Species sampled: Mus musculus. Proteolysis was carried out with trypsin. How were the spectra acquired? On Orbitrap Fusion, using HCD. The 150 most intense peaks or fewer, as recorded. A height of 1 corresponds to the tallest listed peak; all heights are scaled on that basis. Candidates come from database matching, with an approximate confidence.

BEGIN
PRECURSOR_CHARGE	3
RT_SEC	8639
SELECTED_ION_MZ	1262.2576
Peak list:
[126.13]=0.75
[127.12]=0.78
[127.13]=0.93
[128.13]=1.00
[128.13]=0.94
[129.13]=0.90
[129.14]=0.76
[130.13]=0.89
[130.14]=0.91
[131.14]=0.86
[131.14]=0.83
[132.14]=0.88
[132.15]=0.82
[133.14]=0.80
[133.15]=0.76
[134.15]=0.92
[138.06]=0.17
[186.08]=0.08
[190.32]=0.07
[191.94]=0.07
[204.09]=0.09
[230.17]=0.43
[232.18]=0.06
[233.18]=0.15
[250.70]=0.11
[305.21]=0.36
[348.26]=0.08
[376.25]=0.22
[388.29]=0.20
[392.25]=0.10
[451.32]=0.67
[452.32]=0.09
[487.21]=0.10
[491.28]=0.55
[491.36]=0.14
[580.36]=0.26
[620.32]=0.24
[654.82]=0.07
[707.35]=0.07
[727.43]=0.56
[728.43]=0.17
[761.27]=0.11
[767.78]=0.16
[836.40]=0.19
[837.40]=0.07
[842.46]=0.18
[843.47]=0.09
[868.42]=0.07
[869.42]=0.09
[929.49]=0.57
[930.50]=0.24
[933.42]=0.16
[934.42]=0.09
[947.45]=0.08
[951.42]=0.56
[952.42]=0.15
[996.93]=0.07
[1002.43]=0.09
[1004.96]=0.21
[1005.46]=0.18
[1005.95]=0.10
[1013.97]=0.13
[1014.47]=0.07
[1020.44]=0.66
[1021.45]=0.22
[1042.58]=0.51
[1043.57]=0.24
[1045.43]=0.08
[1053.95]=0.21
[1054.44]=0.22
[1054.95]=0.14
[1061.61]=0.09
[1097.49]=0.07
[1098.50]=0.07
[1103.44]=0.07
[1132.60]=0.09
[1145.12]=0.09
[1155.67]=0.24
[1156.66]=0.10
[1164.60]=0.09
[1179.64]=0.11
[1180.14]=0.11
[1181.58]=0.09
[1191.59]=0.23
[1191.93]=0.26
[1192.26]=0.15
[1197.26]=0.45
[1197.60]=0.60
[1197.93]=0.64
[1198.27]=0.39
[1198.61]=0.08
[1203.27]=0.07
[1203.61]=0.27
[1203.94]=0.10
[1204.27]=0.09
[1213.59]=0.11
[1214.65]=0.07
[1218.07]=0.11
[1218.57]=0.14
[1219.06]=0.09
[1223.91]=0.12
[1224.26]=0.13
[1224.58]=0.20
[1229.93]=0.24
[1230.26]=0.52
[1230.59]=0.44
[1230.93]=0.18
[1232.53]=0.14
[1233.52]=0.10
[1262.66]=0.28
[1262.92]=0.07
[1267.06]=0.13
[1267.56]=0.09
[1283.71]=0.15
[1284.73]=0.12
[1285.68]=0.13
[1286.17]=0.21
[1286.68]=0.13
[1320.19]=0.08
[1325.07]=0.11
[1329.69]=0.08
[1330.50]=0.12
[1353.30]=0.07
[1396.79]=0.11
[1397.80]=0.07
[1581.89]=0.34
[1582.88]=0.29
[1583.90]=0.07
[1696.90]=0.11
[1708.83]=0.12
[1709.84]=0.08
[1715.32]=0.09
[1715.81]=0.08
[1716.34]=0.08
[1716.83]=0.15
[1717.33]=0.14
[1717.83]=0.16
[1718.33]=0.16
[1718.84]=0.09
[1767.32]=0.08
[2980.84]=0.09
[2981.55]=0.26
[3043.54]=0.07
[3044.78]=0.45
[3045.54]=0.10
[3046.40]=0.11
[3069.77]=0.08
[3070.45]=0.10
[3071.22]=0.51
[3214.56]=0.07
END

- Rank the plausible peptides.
  (tmtpro)-ADESEDS(ph)PDS(ph)C(cam)K(tmtpro)NGQLQILSDFEK(tmtpro)
Confidence: 99%

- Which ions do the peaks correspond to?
  128.13 = tag reporter; 128.13 = tag reporter; 127.13 = tag reporter; 134.15 = tag reporter; 130.14 = tag reporter; 129.13 = tag reporter; 130.13 = tag reporter; 132.14 = tag reporter; 131.14 = tag reporter; 131.14 = tag reporter; 132.15 = tag reporter; 133.14 = tag reporter; 127.12 = tag reporter; 129.14 = tag reporter; 133.15 = tag reporter; 126.13 = tag reporter; 451.32 = y1+; 1020.44 = b7-H3PO4+; 929.49 = y5+; 727.43 = y3+; 951.42 = b6+; 491.28 = b2+; 1042.58 = y6+; 305.21 = whole tag; 1581.89 = y11+; 1582.88 = y11+ iso1; 580.36 = y2+; 620.32 = b3+; 1155.67 = y7+; 1043.57 = y6+ iso1; 930.50 = y5+ iso1; 1021.45 = b7-H3PO4+ iso1; 376.25 = b1+; 836.40 = b5+; 842.46 = y4+; 728.43 = y3+ iso1; 933.42 = b6-H2O+; 952.42 = b6+ iso1; 1283.71 = y8+; 1232.53 = b9-H3PO4+; 1330.50 = b9+; 1396.79 = y9+; 1156.66 = y7+ iso1; 452.32 = y1+ iso1; 934.42 = b6-H2O+ iso1; 843.47 = y4+ iso1; 1045.43 = b12++; 348.26 = a1+; 837.40 = b5+ iso1; 707.35 = b4+; 1583.90 = y11+ iso2; 1397.80 = y9+ iso1